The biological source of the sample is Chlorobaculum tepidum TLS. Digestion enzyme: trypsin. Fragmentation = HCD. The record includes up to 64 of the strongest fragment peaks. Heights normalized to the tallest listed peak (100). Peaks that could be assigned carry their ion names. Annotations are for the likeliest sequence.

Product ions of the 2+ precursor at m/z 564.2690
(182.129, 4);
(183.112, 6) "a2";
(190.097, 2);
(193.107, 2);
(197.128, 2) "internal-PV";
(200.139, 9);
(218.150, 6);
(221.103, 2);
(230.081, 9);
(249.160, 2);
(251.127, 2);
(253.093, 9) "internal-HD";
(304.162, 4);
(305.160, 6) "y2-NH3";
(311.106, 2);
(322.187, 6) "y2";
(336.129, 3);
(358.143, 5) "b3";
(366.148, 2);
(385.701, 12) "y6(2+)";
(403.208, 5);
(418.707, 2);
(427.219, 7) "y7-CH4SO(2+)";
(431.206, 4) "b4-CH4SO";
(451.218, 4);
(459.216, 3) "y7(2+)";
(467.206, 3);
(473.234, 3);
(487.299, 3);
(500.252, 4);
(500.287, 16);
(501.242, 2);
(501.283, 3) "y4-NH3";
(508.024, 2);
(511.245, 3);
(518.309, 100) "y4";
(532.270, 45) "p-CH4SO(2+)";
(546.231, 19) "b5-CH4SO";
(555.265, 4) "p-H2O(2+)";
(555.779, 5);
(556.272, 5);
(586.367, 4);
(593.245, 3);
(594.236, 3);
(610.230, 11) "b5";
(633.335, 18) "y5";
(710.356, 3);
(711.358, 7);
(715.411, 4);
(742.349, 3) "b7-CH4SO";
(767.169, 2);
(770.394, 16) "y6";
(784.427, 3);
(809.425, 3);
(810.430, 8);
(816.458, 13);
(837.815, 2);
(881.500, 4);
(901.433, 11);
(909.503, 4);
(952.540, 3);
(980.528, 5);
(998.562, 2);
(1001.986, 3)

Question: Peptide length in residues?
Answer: 9 residues.

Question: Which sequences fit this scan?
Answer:
1. [-17.0265]-QVM[+15.9949]HDPVFR | very high

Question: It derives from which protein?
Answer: Biotin carboxylase (accC, Q8KG13), residues 422 to 430.